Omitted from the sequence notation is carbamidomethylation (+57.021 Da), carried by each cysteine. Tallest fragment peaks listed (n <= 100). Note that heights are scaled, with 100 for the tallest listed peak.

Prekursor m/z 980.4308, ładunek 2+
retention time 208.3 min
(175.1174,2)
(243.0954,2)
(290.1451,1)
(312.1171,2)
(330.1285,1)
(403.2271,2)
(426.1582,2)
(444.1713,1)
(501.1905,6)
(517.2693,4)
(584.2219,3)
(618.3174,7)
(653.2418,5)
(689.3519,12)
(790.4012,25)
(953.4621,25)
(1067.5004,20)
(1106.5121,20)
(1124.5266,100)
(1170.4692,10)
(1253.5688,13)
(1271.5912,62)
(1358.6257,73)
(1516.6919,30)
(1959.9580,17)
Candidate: [Acetyl]-AESNGTSFGNYTATNLDR, 90%
Modifications: acetylation on the N-terminus; Elemental formula: C81H122N24O33; Error: -6.9 ppm; Share of listed intensity explained: 95%; Cleavages seen: 16 of 17; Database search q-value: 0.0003; Protein match: NAD-dependent epimerase/dehydratase domain-containing protein (LOC112294838, A9SNN0); Position in protein: 2-19; Precursor neutral mass: 1958.847 Da; Residues the ladder does not order: A1-E2
Fragment ions:
| m/z | ion |
|---|---|
| 175.1174 | y1 |
| 290.1451 | y2 |
| 403.2271 | y3 |
| 517.2693 | y4 |
| 618.3174 | y5 |
| 689.3519 | y6 |
| 790.4012 | y7 |
| 953.4621 | y8 |
| 1067.5004 | y9 |
| 1124.5266 | y10 |
| 1271.5912 | y11 |
| 1358.6257 | y12 |
| 1516.6919 | y14 |
| 243.0954 | b2 |
| 330.1285 | b3 |
| 444.1713 | b4 |
| 501.1905 | b5 |
| 1170.4692 | b11 |
| 1106.5121 | y10-H2O |
| 1253.5688 | y11-H2O |
| 312.1171 | b3-H2O |
| 426.1582 | b4-H2O |
| 584.2219 | b6-H2O |

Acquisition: Organism: Physcomitrium patens. Protein cleavage by trypsin. Measured on LTQ Orbitrap Velos.